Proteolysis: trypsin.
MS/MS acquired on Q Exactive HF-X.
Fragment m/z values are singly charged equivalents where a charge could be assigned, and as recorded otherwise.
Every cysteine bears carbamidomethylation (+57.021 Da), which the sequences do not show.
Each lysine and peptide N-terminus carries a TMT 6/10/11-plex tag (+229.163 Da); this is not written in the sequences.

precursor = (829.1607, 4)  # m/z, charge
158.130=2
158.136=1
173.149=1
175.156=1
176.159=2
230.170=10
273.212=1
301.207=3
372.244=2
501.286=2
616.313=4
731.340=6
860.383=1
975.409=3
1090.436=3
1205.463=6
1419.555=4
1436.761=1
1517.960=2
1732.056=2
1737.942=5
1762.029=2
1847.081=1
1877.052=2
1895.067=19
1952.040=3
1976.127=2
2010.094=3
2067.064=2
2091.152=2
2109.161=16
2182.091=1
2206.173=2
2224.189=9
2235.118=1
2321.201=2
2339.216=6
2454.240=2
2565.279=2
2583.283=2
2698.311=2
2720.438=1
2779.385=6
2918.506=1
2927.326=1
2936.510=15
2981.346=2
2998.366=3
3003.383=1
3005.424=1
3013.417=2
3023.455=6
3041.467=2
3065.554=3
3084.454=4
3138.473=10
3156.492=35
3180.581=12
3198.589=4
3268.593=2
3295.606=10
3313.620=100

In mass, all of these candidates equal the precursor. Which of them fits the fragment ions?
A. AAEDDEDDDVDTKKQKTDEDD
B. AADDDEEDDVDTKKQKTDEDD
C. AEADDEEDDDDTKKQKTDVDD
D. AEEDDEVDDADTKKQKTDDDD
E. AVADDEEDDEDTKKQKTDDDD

Answer: A
Looking at matched b and y ions, we get 25 for A, 18 for B, 11 for C, 4 for D and 4 for E.

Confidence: high
Labelled peaks: 230.170 -> intact tag, 273.212 -> a1, 301.207 -> b1, 372.244 -> b2, 501.286 -> b3, 616.313 -> b4, 731.340 -> b5, 860.383 -> b6, 975.409 -> b7, 1090.436 -> b8, 1205.463 -> b9, 1419.555 -> b11, 1436.761 -> y8, 1877.052 -> y10-18, 1895.067 -> y10, 2010.094 -> y11, 2091.152 -> y12-18, 2109.161 -> y12, 2206.173 -> y13-18, 2224.189 -> y13, 2235.118 -> b14, 2321.201 -> y14-18, 2339.216 -> y14, 2454.240 -> y15, 2565.279 -> y16-18, 2583.283 -> y16, 2698.311 -> y17, 2720.438 -> b16, 2918.506 -> b18-18, 2936.510 -> b18, 3013.417 -> y20, 3065.554 -> b19, 3180.581 -> b20, 3313.620 -> parent